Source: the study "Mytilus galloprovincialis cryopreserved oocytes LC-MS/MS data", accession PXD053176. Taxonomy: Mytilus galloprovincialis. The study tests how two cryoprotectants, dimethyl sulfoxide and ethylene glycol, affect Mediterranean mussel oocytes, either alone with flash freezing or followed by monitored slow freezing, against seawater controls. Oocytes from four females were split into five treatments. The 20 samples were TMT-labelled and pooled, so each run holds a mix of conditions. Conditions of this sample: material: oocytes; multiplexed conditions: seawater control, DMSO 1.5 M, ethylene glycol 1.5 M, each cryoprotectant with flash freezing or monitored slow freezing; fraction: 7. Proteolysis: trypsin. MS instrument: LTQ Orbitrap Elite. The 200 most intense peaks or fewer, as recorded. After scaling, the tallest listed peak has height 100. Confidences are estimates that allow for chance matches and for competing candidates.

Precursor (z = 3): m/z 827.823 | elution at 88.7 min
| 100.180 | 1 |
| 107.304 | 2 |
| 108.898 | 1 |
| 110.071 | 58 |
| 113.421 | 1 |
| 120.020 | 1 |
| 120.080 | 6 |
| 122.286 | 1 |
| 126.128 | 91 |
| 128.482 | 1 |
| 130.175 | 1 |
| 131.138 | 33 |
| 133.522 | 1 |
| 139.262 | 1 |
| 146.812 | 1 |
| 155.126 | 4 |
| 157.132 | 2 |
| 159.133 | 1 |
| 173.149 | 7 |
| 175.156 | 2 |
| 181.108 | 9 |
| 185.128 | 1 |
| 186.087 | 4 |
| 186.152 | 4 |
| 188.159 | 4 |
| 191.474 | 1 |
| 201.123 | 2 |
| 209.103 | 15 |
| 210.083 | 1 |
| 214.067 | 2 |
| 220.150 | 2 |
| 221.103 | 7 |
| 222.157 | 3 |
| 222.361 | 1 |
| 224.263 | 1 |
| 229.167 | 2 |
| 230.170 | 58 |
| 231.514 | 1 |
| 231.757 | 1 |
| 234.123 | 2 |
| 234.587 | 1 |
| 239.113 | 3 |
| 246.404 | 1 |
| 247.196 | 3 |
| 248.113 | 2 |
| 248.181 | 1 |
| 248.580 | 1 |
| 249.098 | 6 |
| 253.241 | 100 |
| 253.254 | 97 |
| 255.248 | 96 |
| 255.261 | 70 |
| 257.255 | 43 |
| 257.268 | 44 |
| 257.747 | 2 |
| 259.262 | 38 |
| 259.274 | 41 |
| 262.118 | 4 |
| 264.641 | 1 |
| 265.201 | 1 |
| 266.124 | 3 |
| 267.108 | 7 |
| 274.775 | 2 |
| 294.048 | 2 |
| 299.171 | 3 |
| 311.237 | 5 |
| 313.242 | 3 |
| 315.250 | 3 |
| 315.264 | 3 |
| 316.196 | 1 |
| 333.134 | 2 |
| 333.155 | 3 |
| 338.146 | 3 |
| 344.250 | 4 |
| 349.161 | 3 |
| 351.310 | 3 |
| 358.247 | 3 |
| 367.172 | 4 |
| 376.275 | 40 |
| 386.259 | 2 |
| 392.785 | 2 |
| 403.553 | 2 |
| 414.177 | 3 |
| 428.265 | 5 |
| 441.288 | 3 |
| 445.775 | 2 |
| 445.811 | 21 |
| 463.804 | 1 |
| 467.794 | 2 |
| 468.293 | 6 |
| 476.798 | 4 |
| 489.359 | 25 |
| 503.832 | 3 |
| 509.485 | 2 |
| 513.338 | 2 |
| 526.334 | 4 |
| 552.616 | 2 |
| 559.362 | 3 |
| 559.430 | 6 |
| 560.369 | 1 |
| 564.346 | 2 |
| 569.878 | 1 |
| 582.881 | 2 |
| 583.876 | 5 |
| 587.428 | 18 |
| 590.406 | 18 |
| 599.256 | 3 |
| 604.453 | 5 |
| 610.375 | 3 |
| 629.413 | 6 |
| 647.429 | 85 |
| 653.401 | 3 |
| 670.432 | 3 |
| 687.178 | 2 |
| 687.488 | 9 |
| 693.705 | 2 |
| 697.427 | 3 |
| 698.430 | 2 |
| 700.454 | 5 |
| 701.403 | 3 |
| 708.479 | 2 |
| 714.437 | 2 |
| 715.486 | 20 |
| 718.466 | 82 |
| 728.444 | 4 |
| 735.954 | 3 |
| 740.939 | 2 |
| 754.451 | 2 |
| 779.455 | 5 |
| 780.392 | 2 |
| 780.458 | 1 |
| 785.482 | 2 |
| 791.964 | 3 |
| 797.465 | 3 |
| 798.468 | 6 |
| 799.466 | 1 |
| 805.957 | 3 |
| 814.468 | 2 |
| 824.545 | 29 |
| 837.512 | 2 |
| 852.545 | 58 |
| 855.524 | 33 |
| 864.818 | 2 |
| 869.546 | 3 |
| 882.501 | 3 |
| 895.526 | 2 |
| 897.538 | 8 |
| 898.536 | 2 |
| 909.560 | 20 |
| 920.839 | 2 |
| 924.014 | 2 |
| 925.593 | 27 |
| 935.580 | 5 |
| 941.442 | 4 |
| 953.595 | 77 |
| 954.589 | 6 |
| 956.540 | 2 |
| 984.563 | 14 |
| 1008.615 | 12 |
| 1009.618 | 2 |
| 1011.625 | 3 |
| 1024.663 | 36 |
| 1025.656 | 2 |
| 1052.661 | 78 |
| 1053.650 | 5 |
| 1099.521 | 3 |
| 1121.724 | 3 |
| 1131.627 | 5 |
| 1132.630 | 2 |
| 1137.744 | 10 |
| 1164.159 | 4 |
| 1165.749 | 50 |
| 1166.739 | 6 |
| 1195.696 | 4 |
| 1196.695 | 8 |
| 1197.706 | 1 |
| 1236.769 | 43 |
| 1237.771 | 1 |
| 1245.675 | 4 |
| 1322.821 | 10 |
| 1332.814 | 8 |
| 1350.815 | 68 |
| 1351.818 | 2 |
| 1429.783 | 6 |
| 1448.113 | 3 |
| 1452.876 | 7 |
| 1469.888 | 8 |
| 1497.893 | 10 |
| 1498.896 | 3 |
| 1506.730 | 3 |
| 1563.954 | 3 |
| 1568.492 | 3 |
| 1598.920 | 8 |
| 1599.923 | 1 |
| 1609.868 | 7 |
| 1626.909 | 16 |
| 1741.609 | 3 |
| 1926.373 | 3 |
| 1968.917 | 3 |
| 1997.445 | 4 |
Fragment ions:
m/z 376.275: y1 +K(tmt)
m/z 489.359: y2 +L
m/z 590.406: y3 +T
m/z 647.429: y4 +G
m/z 718.466: y5 +A
m/z 855.524: y6 +H
m/z 428.265: y6 2+
m/z 984.563: y7 +E
m/z 1131.627: y8 +F
m/z 1245.675: y9 +N
m/z 587.428: b1 +(tmt)-K(tmt)
m/z 715.486: b2 +Q
m/z 358.247: b2 2+
m/z 852.545: b3 +H
m/z 953.595: b4 +T
m/z 1052.661: b5 +V
m/z 1165.749: b6 +L
m/z 1350.815: b8 +AN
m/z 1497.893: b9 +F
m/z 882.501: b11 2+ +EH
m/z 629.413: y4-H2O
m/z 700.454: y5-H2O
m/z 837.512: y6-H2O
m/z 935.580: b4-H2O
m/z 468.293: b4-H2O 2+
m/z 610.375: b7-NH3 2+
m/z 1332.814: b8-H2O
m/z 740.939: b9-NH3 2+
m/z 559.430: a1
m/z 687.488: a2
m/z 824.545: a3
m/z 925.593: a4
m/z 1024.663: a5
m/z 1137.744: a6
m/z 1322.821: a8
m/z 1469.888: a9
m/z 157.132: internal LA-CO
m/z 181.108: internal HA-CO
m/z 185.128: internal LA
m/z 186.087: internal AN
m/z 201.123: internal TV
m/z 209.103: internal HA
m/z 221.103: internal HT-H2O
m/z 234.123: internal NF-CO
m/z 239.113: internal HT
m/z 249.098: internal EH-H2O
m/z 262.118: internal NF
m/z 266.124: internal QH
m/z 267.108: internal EH
m/z 299.171: internal LAN
m/z 333.155: internal ANF
m/z 338.146: internal EHA
m/z 349.161: internal QHT-H2O
m/z 367.172: internal QHT
m/z 414.177: internal FEH
m/z 110.071: immonium H
m/z 120.080: immonium F
m/z 230.170: tag ion
m/z 126.128: reporter
m/z 131.138: reporter
m/z 1132.630: y8 isotope
m/z 1351.818: b8 isotope
m/z 1498.896: b9 isotope
Candidate: (tmt)-K(tmt)QHTVLANFEHAGTLK(tmt)
Probability: 0.99
Elemental formula: C104[13C]12H188N27[15N]3O29 | Calculated mass: 2480.4472 Da | Explained intensity: 55% | Bonds covered: 15 of 15 | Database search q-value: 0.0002 | Source protein: Vitellinogen open beta-sheet domain-containing protein (MGAL_10B011716, A0A8B6HL13) | Organism: Mytilus galloprovincialis | Precursor neutral mass: 2480.447 Da